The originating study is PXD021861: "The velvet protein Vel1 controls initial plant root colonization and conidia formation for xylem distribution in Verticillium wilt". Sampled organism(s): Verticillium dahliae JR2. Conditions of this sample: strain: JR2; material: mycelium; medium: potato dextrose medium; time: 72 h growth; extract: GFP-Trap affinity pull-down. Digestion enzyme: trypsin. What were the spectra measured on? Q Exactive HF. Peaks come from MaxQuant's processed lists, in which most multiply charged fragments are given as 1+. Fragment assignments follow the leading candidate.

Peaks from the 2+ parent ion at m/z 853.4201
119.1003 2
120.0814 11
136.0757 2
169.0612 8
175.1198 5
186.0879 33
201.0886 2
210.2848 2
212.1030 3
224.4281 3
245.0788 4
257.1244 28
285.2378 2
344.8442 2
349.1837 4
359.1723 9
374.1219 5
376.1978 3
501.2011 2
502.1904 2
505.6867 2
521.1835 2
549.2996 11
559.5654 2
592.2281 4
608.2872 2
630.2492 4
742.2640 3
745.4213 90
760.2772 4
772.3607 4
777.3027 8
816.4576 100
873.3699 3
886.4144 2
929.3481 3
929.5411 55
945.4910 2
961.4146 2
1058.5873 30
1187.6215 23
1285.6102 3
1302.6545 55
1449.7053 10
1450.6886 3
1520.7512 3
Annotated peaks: Imm-F (120.0814), b2-NH3 (169.0612), y1 (175.1198), b2 (186.0879), internal-DE (245.0788), b3 (257.1244), y3 (349.1837), internal-DEE (374.1219), b5-H2O (501.2011), b5-NH3 (502.1904), y5 (549.2996), b6-H2O (630.2492), y7 (745.4213), b7-NH3 (760.2772), b7 (777.3027), y8 (816.4576), b8-NH3 (873.3699), y9 (929.5411), b9 (961.4146), y10 (1058.5873), y11 (1187.6215), y12-NH3 (1285.6102), y12 (1302.6545), y13 (1449.7053), y14 (1520.7512)
Proposed peptides:
1. ANAFDEEIAPVTVSSR, probability 99%
PTMs: none; Monoisotopic mass: 1704.8319 Da; Intensity explained: 89%; Bonds covered: 11 of 15; From protein: acetyl-CoA C-acetyltransferase (BJF96_g120, A0AA44WTE8); Position in protein: 226-241; Organism: Verticillium dahliae; Residues the ladder does not order: A1-N2, P10-V11, T12-V13